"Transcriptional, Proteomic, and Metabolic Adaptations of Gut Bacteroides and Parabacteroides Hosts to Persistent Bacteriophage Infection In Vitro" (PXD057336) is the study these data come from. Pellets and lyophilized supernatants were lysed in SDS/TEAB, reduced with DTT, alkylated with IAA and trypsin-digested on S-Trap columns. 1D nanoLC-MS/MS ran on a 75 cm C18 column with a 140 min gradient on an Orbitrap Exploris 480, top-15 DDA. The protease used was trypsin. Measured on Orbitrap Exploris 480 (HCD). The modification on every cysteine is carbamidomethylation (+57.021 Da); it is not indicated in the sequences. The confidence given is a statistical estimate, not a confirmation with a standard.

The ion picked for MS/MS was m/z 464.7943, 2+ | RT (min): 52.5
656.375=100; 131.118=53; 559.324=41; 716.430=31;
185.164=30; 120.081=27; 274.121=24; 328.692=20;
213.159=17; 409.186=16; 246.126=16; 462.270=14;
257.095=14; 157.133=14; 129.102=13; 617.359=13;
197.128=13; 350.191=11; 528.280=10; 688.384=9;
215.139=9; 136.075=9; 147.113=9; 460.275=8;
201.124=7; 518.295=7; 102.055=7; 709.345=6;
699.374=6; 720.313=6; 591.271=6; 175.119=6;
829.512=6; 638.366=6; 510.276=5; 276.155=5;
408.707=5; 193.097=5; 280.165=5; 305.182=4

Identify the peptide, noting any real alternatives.
#1 VLVVNVASK (0.99)

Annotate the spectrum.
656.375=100 ?; 131.118=53 ?; 559.324=41 ?; 716.430=31 y_7;
185.164=30 a_2; 120.081=27 ?; 274.121=24 ?; 328.692=20 ?;
213.159=17 b_2; 409.186=16 ?; 246.126=16 ?; 462.270=14 ?;
257.095=14 ?; 157.133=14 ?; 129.102=13 y_1-H2O; 617.359=13 y_6;
197.128=13 ?; 350.191=11 ?; 528.280=10 ?; 688.384=9 ?;
215.139=9 ?; 136.075=9 ?; 147.113=9 y_1; 460.275=8 ?;
201.124=7 ?; 518.295=7 y_5; 102.055=7 ?; 709.345=6 ?;
699.374=6 ?; 720.313=6 ?; 591.271=6 ?; 175.119=6 ?;
829.512=6 y_8; 638.366=6 ?; 510.276=5 ?; 276.155=5 ?;
408.707=5 ?; 193.097=5 ?; 280.165=5 ?; 305.182=4 y_3

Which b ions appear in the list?
b2.

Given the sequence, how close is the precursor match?
Since the calculated m/z is 464.7949, the error works out to -1.4 ppm.